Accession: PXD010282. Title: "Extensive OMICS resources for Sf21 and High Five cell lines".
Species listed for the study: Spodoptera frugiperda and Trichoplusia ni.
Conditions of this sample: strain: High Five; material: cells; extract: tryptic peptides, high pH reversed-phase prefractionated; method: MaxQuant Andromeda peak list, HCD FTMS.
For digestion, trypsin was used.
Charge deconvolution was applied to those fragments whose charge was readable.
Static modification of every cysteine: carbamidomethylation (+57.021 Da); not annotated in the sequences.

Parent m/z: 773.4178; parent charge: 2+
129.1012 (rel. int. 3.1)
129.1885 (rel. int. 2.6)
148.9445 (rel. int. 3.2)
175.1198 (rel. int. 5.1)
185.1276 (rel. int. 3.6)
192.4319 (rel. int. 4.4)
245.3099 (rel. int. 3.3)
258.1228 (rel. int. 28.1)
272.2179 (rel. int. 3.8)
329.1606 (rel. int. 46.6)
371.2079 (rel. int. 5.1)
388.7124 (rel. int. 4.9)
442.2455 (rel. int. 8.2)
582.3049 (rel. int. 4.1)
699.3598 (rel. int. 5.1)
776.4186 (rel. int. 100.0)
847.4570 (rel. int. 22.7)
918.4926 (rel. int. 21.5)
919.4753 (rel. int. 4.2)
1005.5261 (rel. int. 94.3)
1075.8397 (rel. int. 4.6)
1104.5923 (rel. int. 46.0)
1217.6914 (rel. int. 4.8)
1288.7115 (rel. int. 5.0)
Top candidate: AWALVSAAPPAHAQR, 0.99
Error: -0.1 ppm
Matched intensity: 92%
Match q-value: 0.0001
Source protein: Ras GTPase-activating protein 1 (LOC113503316, A0A7E5WLH0)
Measured neutral mass: 1544.821 Da
Stretches of unproven order: A1-W2, A11-Q14
Fragment ions:
y1: 175.1198
AL internal: 185.1276
b2: 258.1228
b3: 329.1606
WAL internal: 371.2079
y7++: 388.7124
b4: 442.2455
y5: 582.3049
y7: 776.4186
y8: 847.4570
y9: 918.4926
y10: 1005.5261
y11: 1104.5923
y12: 1217.6914
y13: 1288.7115